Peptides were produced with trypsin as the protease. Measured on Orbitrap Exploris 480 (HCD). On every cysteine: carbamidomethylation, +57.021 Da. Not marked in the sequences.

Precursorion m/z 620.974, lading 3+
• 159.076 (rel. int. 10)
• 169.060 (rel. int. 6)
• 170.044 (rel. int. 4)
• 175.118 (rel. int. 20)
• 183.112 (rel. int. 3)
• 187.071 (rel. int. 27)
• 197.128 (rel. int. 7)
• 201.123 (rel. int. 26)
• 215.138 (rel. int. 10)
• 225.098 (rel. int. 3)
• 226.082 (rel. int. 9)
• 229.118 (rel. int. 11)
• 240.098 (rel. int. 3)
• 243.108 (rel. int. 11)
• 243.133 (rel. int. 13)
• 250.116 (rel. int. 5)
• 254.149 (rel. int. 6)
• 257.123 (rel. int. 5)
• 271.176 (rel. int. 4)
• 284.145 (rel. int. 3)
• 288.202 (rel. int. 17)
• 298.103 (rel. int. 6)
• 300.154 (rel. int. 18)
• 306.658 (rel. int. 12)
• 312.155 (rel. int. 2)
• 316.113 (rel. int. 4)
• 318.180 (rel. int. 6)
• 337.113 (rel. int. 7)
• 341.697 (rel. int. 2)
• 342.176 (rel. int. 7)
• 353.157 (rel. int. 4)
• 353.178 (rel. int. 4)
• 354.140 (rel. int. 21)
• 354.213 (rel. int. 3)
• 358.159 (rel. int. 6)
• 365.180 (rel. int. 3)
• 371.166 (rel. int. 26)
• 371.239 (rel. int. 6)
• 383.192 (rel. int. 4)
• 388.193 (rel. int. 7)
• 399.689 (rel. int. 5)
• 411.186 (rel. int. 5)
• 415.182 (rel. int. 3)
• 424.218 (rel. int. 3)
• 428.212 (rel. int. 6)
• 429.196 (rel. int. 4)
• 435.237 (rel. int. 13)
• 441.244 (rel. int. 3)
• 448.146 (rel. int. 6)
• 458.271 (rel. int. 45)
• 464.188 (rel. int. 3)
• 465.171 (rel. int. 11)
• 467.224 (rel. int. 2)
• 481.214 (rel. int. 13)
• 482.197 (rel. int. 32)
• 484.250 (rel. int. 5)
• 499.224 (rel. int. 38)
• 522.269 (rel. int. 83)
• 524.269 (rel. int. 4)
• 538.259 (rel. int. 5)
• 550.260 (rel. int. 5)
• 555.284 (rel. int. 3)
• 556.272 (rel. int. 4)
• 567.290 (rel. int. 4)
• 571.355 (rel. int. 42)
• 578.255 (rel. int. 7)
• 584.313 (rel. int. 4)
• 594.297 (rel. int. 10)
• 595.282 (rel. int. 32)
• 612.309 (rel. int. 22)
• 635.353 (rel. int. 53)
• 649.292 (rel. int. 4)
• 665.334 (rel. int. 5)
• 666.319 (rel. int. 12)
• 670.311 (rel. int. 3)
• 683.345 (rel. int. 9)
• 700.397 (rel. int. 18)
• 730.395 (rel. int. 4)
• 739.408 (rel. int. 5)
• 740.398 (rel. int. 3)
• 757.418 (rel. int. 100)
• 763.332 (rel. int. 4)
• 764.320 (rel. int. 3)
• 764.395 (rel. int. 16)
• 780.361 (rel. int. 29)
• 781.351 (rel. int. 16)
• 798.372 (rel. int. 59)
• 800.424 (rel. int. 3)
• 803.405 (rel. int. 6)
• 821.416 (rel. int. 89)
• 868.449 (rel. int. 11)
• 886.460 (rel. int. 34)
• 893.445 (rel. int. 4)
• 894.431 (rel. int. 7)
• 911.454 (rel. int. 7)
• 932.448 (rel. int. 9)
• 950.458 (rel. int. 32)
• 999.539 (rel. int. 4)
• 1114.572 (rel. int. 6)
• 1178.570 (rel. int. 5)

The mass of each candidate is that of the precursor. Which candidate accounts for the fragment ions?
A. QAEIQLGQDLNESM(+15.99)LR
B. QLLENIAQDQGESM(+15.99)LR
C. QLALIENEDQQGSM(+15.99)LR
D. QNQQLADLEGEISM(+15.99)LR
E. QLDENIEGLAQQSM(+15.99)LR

QNQQLADLEGEISM(+15.99)LR, option D. Matches (b and y ions) = 7 for A, 4 for B, 4 for C, 17 for D and 4 for E.

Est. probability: 0.99
Assignments: 159.076 int. AD-CO, 175.118 y1, 183.112 int. IS-H2O, 187.071 int. AD, 201.123 int. IS, 215.138 int. LE-CO, 225.098 b2-H2O, 226.082 b2-NH3, 229.118 int. DL, 243.108 b2, 243.133 int. LE, 257.123 int. QQ, 271.176 y2-NH3, 288.202 y2, 298.103 int. EGE-H2O, 300.154 int. LAD, 316.113 int. EGE, 318.180 y5 2+, 353.157 b3-H2O, 354.140 b3-NH3, 358.159 int. DLE, 371.166 b3, 371.239 y3-CH4SO, 415.182 int. DLEG, 428.212 int. QLAD, 429.196 int. ADLE, 435.237 y3, 441.244 int. QQLA, 458.271 y4-CH4SO, 467.224 y8-NH3 2+, 481.214 b4-H2O, 482.197 b4-NH3, 484.250 int. NQQL, 499.224 b4, 522.269 y4, 571.355 y5-CH4SO, 584.313 a5, 594.297 b5-H2O, 595.282 b5-NH3, 612.309 b5, 635.353 y5, 665.334 b6-H2O, 666.319 b6-NH3, 683.345 b6, 700.397 y6-CH4SO, 757.418 y7-CH4SO, 764.395 y6, 780.361 b7-H2O, 781.351 b7-NH3, 798.372 b7, 803.405 y7-H2O, 821.416 y7, 886.460 y8-CH4SO, 893.445 b8-H2O, 894.431 b8-NH3, 911.454 b8, 932.448 y8-H2O, 950.458 y8, 999.539 y9-CH4SO, 1114.572 y10-CH4SO, 1178.570 y10